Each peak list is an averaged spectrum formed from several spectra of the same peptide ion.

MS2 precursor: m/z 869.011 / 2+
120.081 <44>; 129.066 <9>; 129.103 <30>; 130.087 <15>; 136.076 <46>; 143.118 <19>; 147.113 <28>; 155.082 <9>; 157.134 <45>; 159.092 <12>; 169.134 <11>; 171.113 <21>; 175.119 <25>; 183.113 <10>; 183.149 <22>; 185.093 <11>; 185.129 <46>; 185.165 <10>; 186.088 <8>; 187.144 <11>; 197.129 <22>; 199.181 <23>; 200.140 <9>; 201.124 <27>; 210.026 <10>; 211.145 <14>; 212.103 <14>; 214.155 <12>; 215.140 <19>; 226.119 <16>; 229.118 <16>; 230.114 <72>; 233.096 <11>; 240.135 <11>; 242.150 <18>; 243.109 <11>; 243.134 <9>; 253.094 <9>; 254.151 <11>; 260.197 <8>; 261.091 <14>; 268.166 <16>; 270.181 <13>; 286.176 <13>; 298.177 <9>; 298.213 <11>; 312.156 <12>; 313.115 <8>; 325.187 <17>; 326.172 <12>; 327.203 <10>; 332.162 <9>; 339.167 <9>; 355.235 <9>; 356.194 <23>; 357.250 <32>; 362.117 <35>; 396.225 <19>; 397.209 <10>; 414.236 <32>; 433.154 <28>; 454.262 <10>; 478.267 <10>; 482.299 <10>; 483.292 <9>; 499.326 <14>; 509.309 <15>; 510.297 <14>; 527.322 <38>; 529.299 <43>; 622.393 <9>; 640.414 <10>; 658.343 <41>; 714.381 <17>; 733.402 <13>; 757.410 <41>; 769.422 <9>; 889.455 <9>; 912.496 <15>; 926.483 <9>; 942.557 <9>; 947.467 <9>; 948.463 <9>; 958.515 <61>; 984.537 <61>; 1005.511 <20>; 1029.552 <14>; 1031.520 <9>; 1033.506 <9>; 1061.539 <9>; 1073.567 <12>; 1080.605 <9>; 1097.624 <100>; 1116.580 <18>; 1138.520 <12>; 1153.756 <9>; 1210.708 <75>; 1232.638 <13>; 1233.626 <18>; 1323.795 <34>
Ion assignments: y1 147.113, y2 260.197, y3 357.250, y5 529.299, y6 658.343, y7 757.410, y9 984.537, y10 1097.624, y11 1210.708, y12 1323.795, b2 185.129, b3 286.176, b4 414.236, b5 527.322, y1-H2O 129.103, y1-NH3 130.087, y4-H2O 454.262, y10-NH3 1080.605, b3-H2O 268.166, b4-H2O 396.225, b4-NH3 397.209, b5-H2O 509.309, b5-NH3 510.297, b6-H2O 622.393, a2 157.134, a5 499.326, int. S[Formyl]PI 326.172, int. NLV 327.203, int. QLI 355.235
Ranked matches:
#1 AITQLILNLVEGS[Formyl]PIK (firm, 99%)
Mods: formylation on S13
Intensity explained: 42%
From protein: Bifunctional polymyxin resistance protein ArnA (arnA, P77398)
Species: Escherichia coli

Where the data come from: Species: Escherichia coli. Fragmentation: HCD.